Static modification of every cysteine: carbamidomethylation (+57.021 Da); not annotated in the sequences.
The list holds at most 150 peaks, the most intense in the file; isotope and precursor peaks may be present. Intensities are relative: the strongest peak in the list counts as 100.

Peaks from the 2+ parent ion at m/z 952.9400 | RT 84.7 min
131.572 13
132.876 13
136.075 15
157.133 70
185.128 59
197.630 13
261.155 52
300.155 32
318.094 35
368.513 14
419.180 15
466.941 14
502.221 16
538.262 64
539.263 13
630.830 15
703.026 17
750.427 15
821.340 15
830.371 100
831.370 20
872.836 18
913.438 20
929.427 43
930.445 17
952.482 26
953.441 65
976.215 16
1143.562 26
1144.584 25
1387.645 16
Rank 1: ALDSDMQTLVYENYNK via the M+1 peak, high
Calculated mass: 1902.8669 Da; Share of listed intensity explained: 61%; Cleavages seen: 8 of 15; Protein: Vacuolar protein sorting-associated protein 51 homolog (VPS51, Q9UID3); Residues: 99-114; Taxon: Homo sapiens; Observed mass: 1903.865 Da (M+1 peak); Residues whose order the peaks leave open: A1-L2, S4-D5, M6-Q7, T8-L9, Y11-E12, N13-Y14, N15-K16
Peak labels: 136.075 imm Y, 157.133 a2, 185.128 b2, 261.155 y2, 300.155 b3, 318.094 internal DSD, 502.221 b5, 538.262 y4, 539.263 y4 isotope, 830.371 y6, 831.370 y6 isotope, 929.427 y7, 1143.562 y9

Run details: Sample organism: Homo sapiens. The sample: material: erythroid cells differentiated from umbilical cord blood; fraction: SCX fraction 2; method: label-free, Q Exactive. Protein cleavage by trypsin. The method of fragmentation was HCD.